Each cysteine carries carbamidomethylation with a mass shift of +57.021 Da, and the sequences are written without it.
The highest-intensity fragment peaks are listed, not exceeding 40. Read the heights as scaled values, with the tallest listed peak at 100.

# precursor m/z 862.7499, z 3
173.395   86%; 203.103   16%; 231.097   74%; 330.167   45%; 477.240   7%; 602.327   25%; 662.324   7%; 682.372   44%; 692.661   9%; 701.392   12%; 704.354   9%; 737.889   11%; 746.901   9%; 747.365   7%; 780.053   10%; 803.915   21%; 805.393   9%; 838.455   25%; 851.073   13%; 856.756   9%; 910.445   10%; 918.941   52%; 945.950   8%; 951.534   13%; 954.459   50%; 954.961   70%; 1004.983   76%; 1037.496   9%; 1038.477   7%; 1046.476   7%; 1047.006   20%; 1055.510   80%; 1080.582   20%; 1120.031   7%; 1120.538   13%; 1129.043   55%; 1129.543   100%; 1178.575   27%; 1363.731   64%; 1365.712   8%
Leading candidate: TEVFTTADDNQ(+0.98)PSVEIHVLQGER, 0.65; or TEVFTTADDN(+0.98)QPSVEIHVLQGER, 0.35
The site of the modification is ambiguous.
Precursor neutral mass: 2585.228 Da
Ion assignments (top candidate): 602.327 [y(5)], 701.392 [y(6) +V], 838.455 [y(7) +H], 951.534 [y(8) +I], 1080.582 [y(9) +E], 1363.731 [y(12) +PSV], 682.372 [y(12)^2], 803.915 [y(14)^2 +NQ(+0.98)], 918.941 [y(16)^2 +DD], 954.459 [y(17)^2 +A], 1004.983 [y(18)^2 +T], 1055.510 [y(19)^2 +T], 1129.043 [y(20)^2 +F], 1178.575 [y(21)^2 +V], 231.097 [b(2) +TE], 330.167 [b(3) +V], 477.240 [b(4) +F], 737.889 [y(13)-H2O^2], 945.950 [y(17)-NH3^2], 1120.031 [y(20)-H2O^2], 1120.538 [y(20)-NH3^2], 203.103 [a(2)], 954.961 [y(17)^2 13C], 1129.543 [y(20)^2 13C]

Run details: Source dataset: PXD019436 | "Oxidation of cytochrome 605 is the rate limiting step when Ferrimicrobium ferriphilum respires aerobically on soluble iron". Sample source (organism): Ferrimicrobium acidiphilum DSM 19497. Enzymatic digestion was performed using trypsin. Instrument: Orbitrap Fusion; fragmentation: HCD.